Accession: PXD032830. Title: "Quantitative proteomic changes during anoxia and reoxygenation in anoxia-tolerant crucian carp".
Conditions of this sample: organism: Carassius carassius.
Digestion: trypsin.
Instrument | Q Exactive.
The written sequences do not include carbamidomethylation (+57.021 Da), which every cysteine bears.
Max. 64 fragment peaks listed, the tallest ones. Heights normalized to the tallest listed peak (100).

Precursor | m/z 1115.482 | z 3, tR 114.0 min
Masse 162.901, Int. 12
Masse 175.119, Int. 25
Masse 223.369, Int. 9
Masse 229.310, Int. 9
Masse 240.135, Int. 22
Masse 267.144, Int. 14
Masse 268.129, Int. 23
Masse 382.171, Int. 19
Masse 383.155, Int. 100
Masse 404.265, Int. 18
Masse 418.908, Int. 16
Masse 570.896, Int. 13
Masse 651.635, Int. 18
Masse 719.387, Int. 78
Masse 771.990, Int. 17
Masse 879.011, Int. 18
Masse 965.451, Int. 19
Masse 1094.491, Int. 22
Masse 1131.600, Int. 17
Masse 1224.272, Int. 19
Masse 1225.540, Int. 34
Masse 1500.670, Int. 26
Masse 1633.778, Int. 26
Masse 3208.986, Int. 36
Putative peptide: QGVDLSANQDEESDQEVFQMEMDWETKR
How sure: high, 90%
Elemental formula: C138H210N38O55S2
Theoretical neutral mass: 3343.4245 Da
Explained intensity: 62%
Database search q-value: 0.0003
Marked peaks: [(175.119, "y1"), (267.144, "b3-H2O"), (268.129, "b3-NH3"), (382.171, "b4-H2O"), (383.155, "b4-NH3"), (404.265, "y3"), (719.387, "y5"), (965.451, "y7"), (1094.491, "y8"), (1225.540, "y9"), (1500.670, "y11")]